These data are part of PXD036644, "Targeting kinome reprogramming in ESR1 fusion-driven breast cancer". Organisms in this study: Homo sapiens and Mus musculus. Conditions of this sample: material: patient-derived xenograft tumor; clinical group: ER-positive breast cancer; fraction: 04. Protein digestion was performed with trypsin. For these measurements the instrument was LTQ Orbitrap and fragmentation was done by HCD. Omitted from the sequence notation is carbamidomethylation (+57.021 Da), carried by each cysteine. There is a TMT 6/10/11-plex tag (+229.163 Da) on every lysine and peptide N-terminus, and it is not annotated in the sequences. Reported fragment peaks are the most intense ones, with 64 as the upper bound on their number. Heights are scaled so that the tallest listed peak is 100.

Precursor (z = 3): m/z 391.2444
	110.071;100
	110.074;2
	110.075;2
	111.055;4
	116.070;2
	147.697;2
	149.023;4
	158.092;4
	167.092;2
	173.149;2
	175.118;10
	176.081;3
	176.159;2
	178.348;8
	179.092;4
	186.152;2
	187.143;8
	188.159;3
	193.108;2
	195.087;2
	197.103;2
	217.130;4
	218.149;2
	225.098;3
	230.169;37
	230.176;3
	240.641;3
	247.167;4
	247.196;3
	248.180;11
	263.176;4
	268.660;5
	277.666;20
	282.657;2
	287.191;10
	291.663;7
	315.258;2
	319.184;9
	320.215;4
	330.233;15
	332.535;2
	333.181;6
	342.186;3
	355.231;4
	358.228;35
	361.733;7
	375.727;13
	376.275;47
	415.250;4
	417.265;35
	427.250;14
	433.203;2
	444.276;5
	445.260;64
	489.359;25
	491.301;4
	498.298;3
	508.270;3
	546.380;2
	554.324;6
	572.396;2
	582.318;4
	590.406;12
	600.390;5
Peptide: GASHTLK
Probability correct: 50%
Runners-up: GASHTIK, 50%
The sequence fits with Ile and with Leu.
Observed mass: 1170.711 Da
Assignments for the leading candidate: 376.275 = y1, 489.359 = y2, 590.406 = y3, 287.191 = b1, 358.228 = b2, 445.260 = b3, 582.318 = b4, 291.663 = b4++, 342.186 = b5++, 572.396 = y3-H2O, 355.231 = y4-H2O++, 427.250 = b3-H2O, 282.657 = b4-H2O++, 333.181 = b5-H2O++, 330.233 = a2, 417.265 = a3, 554.324 = a4, 197.103 = int. SH-CO, 225.098 = int. SH, 110.071 = imm H, 230.169 = cleaved tag